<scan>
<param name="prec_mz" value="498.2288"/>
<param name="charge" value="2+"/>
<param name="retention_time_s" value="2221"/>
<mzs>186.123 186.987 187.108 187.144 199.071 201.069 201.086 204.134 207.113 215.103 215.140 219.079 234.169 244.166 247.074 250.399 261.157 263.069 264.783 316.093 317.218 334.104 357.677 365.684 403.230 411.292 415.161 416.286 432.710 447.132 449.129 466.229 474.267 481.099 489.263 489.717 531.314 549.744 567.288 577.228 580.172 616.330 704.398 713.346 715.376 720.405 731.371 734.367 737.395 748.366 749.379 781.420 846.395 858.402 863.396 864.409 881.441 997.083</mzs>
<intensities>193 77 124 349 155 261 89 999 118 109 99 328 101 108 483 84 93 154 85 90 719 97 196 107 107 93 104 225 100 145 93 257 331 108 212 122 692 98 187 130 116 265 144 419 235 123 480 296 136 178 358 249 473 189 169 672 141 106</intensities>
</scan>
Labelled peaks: 186.12 y2-H2O | 187.11 y2-NH3 | 204.13 y2 | 215.10 int. DV | 219.08 a2 | 247.07 b2 | 317.22 y3 | 334.10 int. DW(diox) | 416.29 y4 | 432.71 y7++ | 447.13 b3-H2O | 449.13 int. DW(diox)D | 489.72 p-NH3++ | 531.31 y5 | 580.17 b4 | 731.37 y6-H2O | 749.38 y6 | 846.40 y7-H2O | 864.41 y7
Peptide: MDW(diox)DVLGK
How sure: very likely, 90%
Chemical formula: C43H66N10O15S; Theoretical neutral mass: 994.4430 Da; Error: +0.1 ppm; Explained intensity: 50%; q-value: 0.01; Protein match: NADH dehydrogenase [ubiquinone] iron-sulfur protein 4, mitochondrial (CTHT_0039340, G0S3Y7)

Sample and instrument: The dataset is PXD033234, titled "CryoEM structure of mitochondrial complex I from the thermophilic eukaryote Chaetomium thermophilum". The sample was taken from Thermochaetoides thermophila. Mitochondrial complex I was purified from the thermophilic fungus Chaetomium thermophilum for a cryo-EM structure study. A single proteomic run checks the protein composition of the purified complex. Experimental condition: material: purified mitochondrial complex I. The sample was digested using trypsin. Instrument: Orbitrap Fusion Lumos (fragmentation by HCD).